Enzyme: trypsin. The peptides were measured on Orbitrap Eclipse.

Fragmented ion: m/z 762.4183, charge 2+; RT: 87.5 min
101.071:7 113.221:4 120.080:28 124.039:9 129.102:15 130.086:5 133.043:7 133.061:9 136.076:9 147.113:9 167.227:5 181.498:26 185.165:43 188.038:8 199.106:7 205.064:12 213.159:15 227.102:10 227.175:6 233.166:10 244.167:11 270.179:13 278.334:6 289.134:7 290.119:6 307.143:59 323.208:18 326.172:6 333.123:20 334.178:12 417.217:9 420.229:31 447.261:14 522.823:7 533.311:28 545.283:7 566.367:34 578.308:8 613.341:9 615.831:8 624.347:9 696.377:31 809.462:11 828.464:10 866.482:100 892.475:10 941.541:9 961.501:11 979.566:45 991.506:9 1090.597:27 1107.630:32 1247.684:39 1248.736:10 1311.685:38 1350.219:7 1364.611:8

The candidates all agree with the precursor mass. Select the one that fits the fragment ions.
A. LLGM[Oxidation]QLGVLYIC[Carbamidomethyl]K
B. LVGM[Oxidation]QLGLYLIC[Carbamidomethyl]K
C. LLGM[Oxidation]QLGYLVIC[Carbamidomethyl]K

B = LVGM[Oxidation]QLGLYLIC[Carbamidomethyl]K. Matched b and y ion counts: 7 for A, 15 for B and 5 for C.

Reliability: high
Peaks accounted for:
866.482  y7
307.143  y2
979.566  y8
185.165  a2
1247.684  y11-CH4SO
1311.685  y11
1107.630  y9
696.377  y5
420.229  y3
533.311  y4
1090.597  y9-NH3
333.123  internal GM[Oxidation]Q
129.102  y1-H2O
213.159  b2
447.261  internal LGLY
270.179  b3
334.178  internal GLY
205.064  internal GM[Oxidation]
809.462  y6
828.464  b8
136.076  Imm-Y
147.113  y1
417.217  b4
133.043  Imm-C(cam)
289.134  y2-H2O
545.283  b5
101.071  Imm-Q
290.119  y2-NH3
227.175  internal LI
130.086  y1-NH3